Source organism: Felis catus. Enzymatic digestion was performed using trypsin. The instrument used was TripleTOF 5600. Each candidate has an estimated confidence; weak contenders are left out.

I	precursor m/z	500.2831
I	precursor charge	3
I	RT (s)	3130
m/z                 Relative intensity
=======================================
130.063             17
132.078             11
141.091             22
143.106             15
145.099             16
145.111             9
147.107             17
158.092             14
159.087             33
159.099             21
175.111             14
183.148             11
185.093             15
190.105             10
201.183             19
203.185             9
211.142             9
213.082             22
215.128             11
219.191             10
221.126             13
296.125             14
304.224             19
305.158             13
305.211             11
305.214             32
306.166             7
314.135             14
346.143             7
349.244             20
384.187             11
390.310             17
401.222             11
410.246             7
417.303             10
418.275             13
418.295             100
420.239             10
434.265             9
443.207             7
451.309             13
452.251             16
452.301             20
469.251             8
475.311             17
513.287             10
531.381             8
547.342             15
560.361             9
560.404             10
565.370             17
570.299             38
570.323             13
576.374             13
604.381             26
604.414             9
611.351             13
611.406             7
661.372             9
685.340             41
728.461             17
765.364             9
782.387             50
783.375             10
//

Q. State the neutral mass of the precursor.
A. That works out to 1497.827 Da: (m/z − 1.00728) × 3.

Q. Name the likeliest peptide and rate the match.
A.
1. [iTRAQ8plex]-IWIPDTFFR, probability 90%
2. [iTRAQ8plex]-LWIPDTFFR, probability 10%
Mass alone cannot separate the I and L versions.

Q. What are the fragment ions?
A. {"158.092": "y1-NH3", "296.125": "PDT-H2O internal", "305.158": "y2-NH3", "305.214": "cleaved tag", "314.135": "PDT internal", "418.295": "b1", "469.251": "y3", "570.299": "y4", "576.374": "a2", "604.381": "b2", "685.340": "y5", "765.364": "y6-NH3", "782.387": "y6"}

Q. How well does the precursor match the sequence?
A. The expected m/z is 500.2835, making the error -0.8 ppm.

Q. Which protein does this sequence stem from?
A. Gamma-aminobutyric acid receptor subunit gamma-2 (GABRG2, A0ABI7WVZ0), residues 145 to 153 (other genes whose proteins hold it: 2).